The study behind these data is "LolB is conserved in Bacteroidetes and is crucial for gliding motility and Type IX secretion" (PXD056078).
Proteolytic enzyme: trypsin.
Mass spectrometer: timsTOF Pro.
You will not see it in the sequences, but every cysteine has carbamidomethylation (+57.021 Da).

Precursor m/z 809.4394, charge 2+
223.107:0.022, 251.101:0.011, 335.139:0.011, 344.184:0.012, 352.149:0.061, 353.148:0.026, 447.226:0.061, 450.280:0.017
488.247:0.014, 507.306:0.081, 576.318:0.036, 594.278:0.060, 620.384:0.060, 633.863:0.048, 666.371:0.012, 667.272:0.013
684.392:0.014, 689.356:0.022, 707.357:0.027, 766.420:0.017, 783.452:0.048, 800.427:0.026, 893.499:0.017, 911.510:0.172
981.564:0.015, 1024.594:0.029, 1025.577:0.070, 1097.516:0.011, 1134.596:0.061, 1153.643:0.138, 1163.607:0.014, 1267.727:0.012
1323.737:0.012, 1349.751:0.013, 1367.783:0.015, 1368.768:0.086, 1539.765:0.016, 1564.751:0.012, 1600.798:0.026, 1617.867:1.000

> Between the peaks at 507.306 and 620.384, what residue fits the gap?
A difference of 113.078 is observed; it matches leucine or isoleucine (L/I), residue mass 113.084.

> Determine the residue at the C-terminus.
Lysine (K)

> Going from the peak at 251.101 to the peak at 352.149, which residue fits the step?
The residue matching the gap of 101.048 is threonine (T), residue mass 101.048.

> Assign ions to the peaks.
450.280 (y3 +FRK), 507.306 (y4 +G), 620.384 (y5 +I), 783.452 (y6 +Y), 911.510 (y7 +Q), 1024.594 (y8 +I), 1153.643 (y9 +E), 633.863 (y10²⁺ +I), 1367.783 (y11 +T), 684.392 (y11²⁺), 251.101 (b2 +SY), 352.149 (b3 +T), 594.278 (b5 +IE), 707.357 (b6 +I), 766.420 (y6-NH3), 1349.751 (y11-H2O), 447.226 (b4-H2O), 689.356 (b6-H2O), 223.107 (a2), 800.427 (precursor-H2O²⁺), 1617.867 (precursor), 344.184 (internal-TIE)

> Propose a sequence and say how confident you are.
SYTIEIQYIGFRK
Match confidence: 99%

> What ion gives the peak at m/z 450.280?
The identity of the m/z 450.280 peak is y3: the last 3 residues (FRK), charge 1+.

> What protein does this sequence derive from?
TonB-dependent receptor (BKM63_02635, A0A1J7CNN7), residues 72 to 84 (not unique: other genes encoding it, 1).

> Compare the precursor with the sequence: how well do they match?
Referenced to the computed m/z of 809.4354, the error is +4.9 ppm.

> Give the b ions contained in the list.
b2, b3, b5 and b6.